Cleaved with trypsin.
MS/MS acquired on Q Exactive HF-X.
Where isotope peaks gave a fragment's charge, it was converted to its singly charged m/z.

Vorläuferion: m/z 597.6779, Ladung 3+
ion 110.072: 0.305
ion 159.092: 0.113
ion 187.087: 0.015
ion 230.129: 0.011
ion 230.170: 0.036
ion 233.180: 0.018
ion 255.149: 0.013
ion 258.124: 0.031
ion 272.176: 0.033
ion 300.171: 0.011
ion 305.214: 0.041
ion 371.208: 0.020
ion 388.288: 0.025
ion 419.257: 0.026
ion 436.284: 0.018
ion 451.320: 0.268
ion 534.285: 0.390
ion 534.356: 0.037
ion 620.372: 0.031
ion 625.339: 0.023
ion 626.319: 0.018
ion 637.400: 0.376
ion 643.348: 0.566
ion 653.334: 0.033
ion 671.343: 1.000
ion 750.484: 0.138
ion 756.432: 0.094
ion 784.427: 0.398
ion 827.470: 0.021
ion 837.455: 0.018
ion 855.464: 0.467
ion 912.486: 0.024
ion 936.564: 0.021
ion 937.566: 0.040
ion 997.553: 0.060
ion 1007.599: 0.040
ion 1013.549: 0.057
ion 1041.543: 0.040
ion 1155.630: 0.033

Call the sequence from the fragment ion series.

The precursor sits at m/z 597.6779 with charge 3+, so the neutral mass is 1790.012 Da.

y-ion ladder, read starting at the C-terminus, from H2O plus a proton (19.018):
y1 451.320: +432.302 = K(+304.21)
y2 637.400: +186.080 = W
y3 750.484: +113.084 = L/I
y4 936.564: +186.080 = W
y5 1007.599: +71.035 = A
Last y -> MH+ (whole peptide): 783.42 = an open gap

b series, read from the N-terminus, beginning at a proton (1.007):
b1 419.257: +418.250 = N with the terminal +304.21
b2 534.285: +115.028 = D
b3 671.343: +137.058 = H
b4 784.427: +113.084 = L/I
b5 855.464: +71.037 = A
b6 1041.543: +186.079 = W
Remaining mass between the last b ion and MH+ - H2O: 731.47 = an open gap

The spectrum is assigned to [+304.2071]-NDHLAWLWK[+304.2071], calculated mass 1790.012 Da. The masses do not tell L from I, so that choice is not read from the ladders.

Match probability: 0.99
Marked peaks: b3 at 671.34, a3 at 643.35, b5 at 855.46, b4 at 784.43, b2 at 534.29, y2 at 637.40, Imm-H at 110.07, y1 at 451.32, y3 at 750.48, Imm-W at 159.09, a4 at 756.43, a6 at 1013.55, tag ion at 305.21, b6 at 1041.54, y5 at 1007.60, b3-H2O at 653.33, WL-CO internal at 272.18, y2-NH3 at 620.37, AW internal at 258.12, b1 at 419.26, a5 at 827.47, y4 at 936.56, LAW internal at 371.21, b5-H2O at 837.46, WL internal at 300.17, AW-CO internal at 230.13